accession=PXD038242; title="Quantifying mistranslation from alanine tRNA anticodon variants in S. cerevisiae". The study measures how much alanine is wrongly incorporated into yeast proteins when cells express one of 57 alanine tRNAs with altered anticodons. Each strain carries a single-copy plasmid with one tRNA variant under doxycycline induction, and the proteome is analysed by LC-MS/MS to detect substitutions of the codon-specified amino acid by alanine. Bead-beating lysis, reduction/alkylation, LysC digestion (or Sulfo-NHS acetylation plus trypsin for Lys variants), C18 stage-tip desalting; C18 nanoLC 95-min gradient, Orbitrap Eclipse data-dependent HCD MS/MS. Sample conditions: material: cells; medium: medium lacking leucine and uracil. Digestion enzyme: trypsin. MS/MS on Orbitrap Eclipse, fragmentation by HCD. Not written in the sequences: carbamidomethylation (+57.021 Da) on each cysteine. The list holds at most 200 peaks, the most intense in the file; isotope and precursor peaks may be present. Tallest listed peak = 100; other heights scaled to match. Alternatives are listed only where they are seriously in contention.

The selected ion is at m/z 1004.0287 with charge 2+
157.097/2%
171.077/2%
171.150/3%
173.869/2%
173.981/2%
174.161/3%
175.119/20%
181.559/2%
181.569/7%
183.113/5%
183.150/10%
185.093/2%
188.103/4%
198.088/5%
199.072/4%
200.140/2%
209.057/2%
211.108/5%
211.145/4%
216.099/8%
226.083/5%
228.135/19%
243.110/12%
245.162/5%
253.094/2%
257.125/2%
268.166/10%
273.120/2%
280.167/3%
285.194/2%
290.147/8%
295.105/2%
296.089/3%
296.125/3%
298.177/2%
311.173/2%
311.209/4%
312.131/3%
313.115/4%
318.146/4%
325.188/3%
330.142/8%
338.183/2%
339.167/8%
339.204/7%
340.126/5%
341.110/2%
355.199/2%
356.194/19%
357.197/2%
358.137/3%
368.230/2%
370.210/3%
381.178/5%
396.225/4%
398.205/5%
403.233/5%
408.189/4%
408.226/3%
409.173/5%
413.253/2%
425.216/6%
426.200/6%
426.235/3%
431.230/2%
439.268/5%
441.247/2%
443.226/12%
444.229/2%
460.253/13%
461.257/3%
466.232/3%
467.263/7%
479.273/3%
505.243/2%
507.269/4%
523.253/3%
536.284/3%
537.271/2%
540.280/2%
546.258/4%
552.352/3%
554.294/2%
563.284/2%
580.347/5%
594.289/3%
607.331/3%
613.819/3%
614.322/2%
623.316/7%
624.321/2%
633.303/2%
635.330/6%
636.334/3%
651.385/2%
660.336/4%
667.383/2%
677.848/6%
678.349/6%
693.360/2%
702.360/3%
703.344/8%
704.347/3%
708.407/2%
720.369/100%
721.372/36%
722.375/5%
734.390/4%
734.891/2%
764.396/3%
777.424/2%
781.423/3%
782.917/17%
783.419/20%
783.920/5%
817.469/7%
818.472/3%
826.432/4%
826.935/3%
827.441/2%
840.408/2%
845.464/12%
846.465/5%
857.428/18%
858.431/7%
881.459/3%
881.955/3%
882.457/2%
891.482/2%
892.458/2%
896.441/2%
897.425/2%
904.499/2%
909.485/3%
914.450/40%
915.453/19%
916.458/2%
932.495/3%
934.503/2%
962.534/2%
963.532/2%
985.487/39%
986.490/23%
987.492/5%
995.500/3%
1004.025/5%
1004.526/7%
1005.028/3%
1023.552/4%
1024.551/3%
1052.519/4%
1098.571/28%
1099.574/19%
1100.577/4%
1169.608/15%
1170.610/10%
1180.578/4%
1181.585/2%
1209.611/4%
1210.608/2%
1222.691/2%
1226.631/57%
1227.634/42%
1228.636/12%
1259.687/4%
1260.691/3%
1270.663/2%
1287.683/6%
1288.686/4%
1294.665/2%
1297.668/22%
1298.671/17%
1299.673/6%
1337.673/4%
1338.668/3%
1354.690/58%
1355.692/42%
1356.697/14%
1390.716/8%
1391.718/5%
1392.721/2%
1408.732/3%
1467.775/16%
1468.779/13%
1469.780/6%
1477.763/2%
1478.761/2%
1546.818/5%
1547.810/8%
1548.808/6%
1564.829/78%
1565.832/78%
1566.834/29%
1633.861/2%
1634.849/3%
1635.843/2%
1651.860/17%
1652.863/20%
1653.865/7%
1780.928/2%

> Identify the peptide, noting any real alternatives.
1) LNQSPLGAGALAGHPYGIDR	very strong

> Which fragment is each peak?
SP-CO internal 157.10, y1 175.12, PL-CO internal 183.15, SP internal 185.09, QS-CO internal 188.10, QS-H2O internal 198.09, a2 200.14, b2-NH3 211.11, PL internal 211.15, QS internal 216.10, b2 228.14, NQ internal 243.11, GAGA internal 257.13, PLG internal 268.17, y2-NH3 273.12, SPL-H2O internal 280.17, y2 290.15, SPL internal 298.18, NQS-H2O internal 312.13, PYG internal 318.15, NQS internal 330.14, b3-H2O 338.18, b3-NH3 339.17, PLGA internal 339.20, SPLG internal 355.20, b3 356.19, b3 iso1 357.20, PLGAG internal 396.23, y3 403.23, b4-H2O 425.22, b4-NH3 426.20, QSPL internal 426.24, PYGI internal 431.23, b4 443.23, b4 iso1 444.23, y4 460.25, y4 iso1 461.26, PLGAGA internal 467.26, b5-NH3 523.25, b5 540.28, PYGID internal 546.26, y12²⁺ 613.82, y12²⁺ iso1 614.32, y5 623.32, y5 iso1 624.32, y14²⁺ 677.85, y14²⁺ iso1 678.35, b7-NH3 693.36, y6-H2O 702.36, y6-NH3 703.34, y6-NH3 iso1 704.35, y6 720.37, y6 iso1 721.37, y6 iso2 722.38, y15²⁺ 734.39, y15²⁺ iso1 734.89, b8-NH3 764.40, b8 781.42, y16²⁺ 782.92, y16²⁺ iso1 783.42, y16²⁺ iso2 783.92, y17²⁺ 826.43, y17²⁺ iso1 826.94, y17²⁺ iso2 827.44, y7-NH3 840.41, y7 857.43, y7 iso1 858.43, y18-H2O²⁺ 881.46, y18-H2O²⁺ iso1 881.96, y18-H2O²⁺ iso2 882.46, b10-NH3 892.46, y8-H2O 896.44, y8-NH3 897.43, b10 909.49, y8 914.45, y8 iso1 915.45, y8 iso2 916.46, y9 985.49, y9 iso1 986.49, y9 iso2 987.49, prec²⁺ 1004.03, prec²⁺ iso1 1004.53, prec²⁺ iso2 1005.03, y10 1098.57, y10 iso1 1099.57, y10 iso2 1100.58, y11 1169.61, y11 iso1 1170.61, y12-NH3 1209.61, y12-NH3 iso1 1210.61, y12 1226.63, y12 iso1 1227.63, y12 iso2 1228.64, a14 1259.69, a14 iso1 1260.69, b14-NH3 1270.66, b14 1287.68, b14 iso1 1288.69, y13 1297.67, y13 iso1 1298.67, y13 iso2 1299.67, y14-NH3 1337.67, y14-NH3 iso1 1338.67, y14 1354.69, y14 iso1 1355.69, y14 iso2 1356.70, y15 1467.78, y15 iso1 1468.78, y15 iso2 1469.78, y16-H2O 1546.82, b16 1547.81, b16 iso1 1548.81, y16 1564.83, y16 iso1 1565.83, y16 iso2 1566.83, y17-H2O 1633.86, y17 1651.86, y17 iso1 1652.86, y17 iso2 1653.87